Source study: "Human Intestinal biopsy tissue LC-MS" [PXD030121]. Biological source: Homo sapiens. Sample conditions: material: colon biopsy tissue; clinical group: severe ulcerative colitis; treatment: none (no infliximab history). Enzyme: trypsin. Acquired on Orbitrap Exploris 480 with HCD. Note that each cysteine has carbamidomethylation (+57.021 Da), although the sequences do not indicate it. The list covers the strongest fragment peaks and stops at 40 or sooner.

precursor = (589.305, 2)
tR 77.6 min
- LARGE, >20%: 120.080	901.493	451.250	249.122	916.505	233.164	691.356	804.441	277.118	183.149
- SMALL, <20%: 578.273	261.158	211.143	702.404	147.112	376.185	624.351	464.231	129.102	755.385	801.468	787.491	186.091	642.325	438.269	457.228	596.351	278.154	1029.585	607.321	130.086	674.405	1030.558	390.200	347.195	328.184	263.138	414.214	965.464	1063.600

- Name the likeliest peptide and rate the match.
  FEPLLNWMK (0.99)

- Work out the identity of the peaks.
  120.080 is F immonium, 129.102 is y1-H2O, 130.086 is y1-NH3, 147.112 is y1, 183.149 is int. PL-CO, 211.143 is int. PL, 249.122 is a2, 277.118 is b2, 278.154 is y2, 414.214 is int. LNW, 438.269 is int. PLLN, 451.250 is y7²⁺, 464.231 is y3, 578.273 is y4, 624.351 is int. PLLNW, 691.356 is y5, 755.385 is int. PLLNWM, 804.441 is y6, 901.493 is y7